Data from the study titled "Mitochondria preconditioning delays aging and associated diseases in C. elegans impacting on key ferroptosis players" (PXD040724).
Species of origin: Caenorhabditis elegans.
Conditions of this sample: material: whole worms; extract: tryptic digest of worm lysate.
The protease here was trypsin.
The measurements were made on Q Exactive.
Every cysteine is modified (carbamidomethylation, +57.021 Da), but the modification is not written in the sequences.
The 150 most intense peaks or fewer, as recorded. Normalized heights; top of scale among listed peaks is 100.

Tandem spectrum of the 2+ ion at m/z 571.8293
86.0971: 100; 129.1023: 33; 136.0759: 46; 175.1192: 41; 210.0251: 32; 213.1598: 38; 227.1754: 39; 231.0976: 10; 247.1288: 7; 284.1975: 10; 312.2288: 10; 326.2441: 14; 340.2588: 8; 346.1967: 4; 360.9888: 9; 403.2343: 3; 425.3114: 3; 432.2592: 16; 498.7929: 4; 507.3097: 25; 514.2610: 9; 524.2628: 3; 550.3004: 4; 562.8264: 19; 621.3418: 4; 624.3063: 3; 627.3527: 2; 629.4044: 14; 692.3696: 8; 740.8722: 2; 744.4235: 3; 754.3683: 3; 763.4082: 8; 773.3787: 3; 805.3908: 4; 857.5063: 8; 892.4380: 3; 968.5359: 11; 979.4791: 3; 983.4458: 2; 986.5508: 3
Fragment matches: 175.1192 y1; 403.2343 y3; 629.4044 y5; 744.4235 y6; 857.5063 y7; 507.3097 y8++; 514.2610 b4; 627.3527 b5; 968.5359 b8; 498.7929 y8-NH3++; 562.8264 prec-H2O++; 227.1754 internal LL; 340.2588 internal LLL; 86.0971 imm. L/I
Leading candidate: ERIDLLLDR - high, 99%
PTMs: none
Theoretical neutral mass: 1141.6455 Da
Bond coverage: 7 of 8
Protein match: Propionyl-CoA carboxylase beta chain, mitochondrial (pccb-1, Q20676)
Organism: Caenorhabditis elegans
Observed mass: 1141.644 Da
Residues the ladder does not order: L7-D8